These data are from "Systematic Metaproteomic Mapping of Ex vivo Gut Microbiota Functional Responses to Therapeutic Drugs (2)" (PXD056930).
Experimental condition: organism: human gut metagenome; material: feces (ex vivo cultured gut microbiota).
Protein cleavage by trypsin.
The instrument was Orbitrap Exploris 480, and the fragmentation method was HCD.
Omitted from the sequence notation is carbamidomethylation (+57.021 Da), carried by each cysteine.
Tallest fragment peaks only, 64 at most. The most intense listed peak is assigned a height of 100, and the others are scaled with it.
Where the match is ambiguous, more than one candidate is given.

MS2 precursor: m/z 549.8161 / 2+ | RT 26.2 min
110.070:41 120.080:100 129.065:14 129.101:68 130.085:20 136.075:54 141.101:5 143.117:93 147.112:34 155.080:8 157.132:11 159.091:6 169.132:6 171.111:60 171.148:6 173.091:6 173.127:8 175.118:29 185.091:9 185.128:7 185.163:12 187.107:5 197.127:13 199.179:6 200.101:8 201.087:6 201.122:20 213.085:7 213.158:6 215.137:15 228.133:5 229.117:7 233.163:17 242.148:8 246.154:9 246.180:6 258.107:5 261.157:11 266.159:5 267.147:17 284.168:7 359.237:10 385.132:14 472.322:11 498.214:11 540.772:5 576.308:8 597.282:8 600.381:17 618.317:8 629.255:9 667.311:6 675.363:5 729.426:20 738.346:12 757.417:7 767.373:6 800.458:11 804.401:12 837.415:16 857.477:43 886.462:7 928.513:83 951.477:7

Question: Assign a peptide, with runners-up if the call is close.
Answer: AVAGAEQILAR 99%

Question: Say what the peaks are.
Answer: [(175.118, "y1"), (246.154, "y2"), (359.237, "y3"), (472.322, "y4"), (600.381, "y5"), (729.426, "y6"), (800.458, "y7"), (857.477, "y8"), (928.513, "y9"), (171.111, "b2"), (242.148, "b3"), (143.117, "a2"), (200.101, "internal AGA"), (228.133, "internal VAG"), (258.107, "internal GAE")]

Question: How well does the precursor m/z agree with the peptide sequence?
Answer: That is an error of -1.5 ppm, since the calculated m/z is 549.8169.

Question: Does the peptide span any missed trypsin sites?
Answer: No.